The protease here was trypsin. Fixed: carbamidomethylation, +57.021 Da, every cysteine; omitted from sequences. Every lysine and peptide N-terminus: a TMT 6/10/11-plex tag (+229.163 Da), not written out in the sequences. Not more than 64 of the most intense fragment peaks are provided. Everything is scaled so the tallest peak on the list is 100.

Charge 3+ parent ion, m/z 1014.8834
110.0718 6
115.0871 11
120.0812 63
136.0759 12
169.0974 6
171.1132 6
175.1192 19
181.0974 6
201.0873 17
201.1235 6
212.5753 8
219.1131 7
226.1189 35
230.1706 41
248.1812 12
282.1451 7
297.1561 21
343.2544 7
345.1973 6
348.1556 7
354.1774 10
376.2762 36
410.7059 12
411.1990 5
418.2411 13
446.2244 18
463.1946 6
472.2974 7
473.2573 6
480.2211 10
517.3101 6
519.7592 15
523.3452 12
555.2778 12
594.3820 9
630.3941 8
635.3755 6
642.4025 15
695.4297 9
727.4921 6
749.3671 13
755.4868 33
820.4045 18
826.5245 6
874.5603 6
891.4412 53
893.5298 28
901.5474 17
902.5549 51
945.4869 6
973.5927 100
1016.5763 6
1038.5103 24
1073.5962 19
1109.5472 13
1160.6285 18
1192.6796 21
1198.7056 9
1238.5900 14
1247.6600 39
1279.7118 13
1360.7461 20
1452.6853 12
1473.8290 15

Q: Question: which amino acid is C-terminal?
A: Lysine (K)

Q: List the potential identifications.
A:
* QDFEAAFAEVDVLVSPTTPTTAFK (90%)

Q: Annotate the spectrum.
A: 120.08 = imm(F); 230.17 = tag ion; 348.16 = int FEA; 376.28 = y1; 473.26 = b2; 523.35 = y2; 594.38 = y3; 695.43 = y4; 749.37 = b4; 820.40 = b5; 891.44 = b6; 893.53 = y6; 1038.51 = b7; 1109.55 = b8; 1192.68 = y9; 1238.59 = b9; 1279.71 = y10; 1452.69 = b11

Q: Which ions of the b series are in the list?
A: b2, b4, b5, b6, b7, b8, b9 and b11.

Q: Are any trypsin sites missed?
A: None.